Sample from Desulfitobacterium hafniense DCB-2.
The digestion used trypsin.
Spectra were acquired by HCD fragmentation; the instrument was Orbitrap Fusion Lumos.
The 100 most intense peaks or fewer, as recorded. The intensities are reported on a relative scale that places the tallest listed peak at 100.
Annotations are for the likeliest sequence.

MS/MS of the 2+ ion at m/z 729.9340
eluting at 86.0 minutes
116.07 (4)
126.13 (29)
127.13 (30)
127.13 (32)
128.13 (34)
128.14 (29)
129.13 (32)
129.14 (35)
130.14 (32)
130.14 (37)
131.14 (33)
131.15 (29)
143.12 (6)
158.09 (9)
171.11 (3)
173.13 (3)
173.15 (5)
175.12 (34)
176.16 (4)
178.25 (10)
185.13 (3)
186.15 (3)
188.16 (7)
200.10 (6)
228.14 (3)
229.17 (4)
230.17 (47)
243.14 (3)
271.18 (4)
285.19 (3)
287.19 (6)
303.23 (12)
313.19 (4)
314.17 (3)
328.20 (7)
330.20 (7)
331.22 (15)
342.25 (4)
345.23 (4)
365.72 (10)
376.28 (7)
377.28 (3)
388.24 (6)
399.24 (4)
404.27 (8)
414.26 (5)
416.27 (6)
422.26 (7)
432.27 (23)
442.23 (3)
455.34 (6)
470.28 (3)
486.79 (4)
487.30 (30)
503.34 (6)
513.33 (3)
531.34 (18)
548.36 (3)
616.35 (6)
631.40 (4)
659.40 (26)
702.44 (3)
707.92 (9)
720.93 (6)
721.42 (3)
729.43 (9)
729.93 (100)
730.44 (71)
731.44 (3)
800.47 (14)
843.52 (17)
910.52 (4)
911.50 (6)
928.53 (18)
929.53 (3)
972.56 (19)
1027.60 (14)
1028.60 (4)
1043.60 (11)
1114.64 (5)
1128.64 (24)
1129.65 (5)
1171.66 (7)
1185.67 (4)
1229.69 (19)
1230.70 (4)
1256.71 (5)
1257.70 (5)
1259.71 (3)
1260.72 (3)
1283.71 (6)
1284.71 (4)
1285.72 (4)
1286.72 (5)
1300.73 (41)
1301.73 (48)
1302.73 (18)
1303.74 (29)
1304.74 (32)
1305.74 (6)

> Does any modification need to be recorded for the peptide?
Yep: a TMT 6/10/11-plex tag on the N-terminus.

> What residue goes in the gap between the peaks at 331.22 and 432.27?
gap=101.05; residue=threonine (T); residue mass=101.05

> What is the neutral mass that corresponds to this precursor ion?
1457.853 Da, obtained as 2 × (m/z − 1.00728).

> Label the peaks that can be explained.
y1 +R 175.12
y3 +GL 345.23
y4 +A 416.27
y5 +A 487.30
y6 +E 616.35
y8 +AL 800.47
y9 +Q 928.53
y10 +V 1027.60
y11 +T 1128.64
b1 +[TMT6plex]-T 331.22
b2 +T 432.27
b3 +V 531.34
b4 +Q 659.40
b6 +AL 843.52
b7 +E 972.56
b8 +A 1043.60
b9 +A 1114.64
b10 +G 1171.66
y1-NH3 158.09
y2-NH3 271.18
y3-NH3 328.20
y4-NH3 399.24
y5-NH3 470.28
y9-H2O 910.52
y9-NH3 911.50
b2-H2O 414.26
b3-H2O 513.33
a1 303.23
a2 404.27
a3 503.34
a4 631.40
parent-H2O(2+) 720.93
parent(2+) 729.93
int(GL-CO) 143.12
int(GL) 171.11
int(AL) 185.13
int(QA) 200.10
int(VQ) 228.14
int(LE) 243.14
int(QAL) 313.19
int(ALE) 314.17
int(QALE) 442.23
intact tag 230.17
tag reporter 126.13
tag reporter 127.13
tag reporter 127.13
tag reporter 128.13
tag reporter 128.14
tag reporter 129.13
tag reporter 129.14
tag reporter 130.14
tag reporter 130.14
tag reporter 131.14
tag reporter 131.15
parent-H2O(2+)+i 721.42
parent(2+)+i 730.44
y9+i 929.53
y10+i 1028.60
y11+i 1129.65

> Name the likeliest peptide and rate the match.
* [TMT6plex]-TTVQALEAAGLR | near certain, 99%

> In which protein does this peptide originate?
Cobalamin B12-binding domain protein (Dhaf_1835, B8FQI7), residues 160 to 171.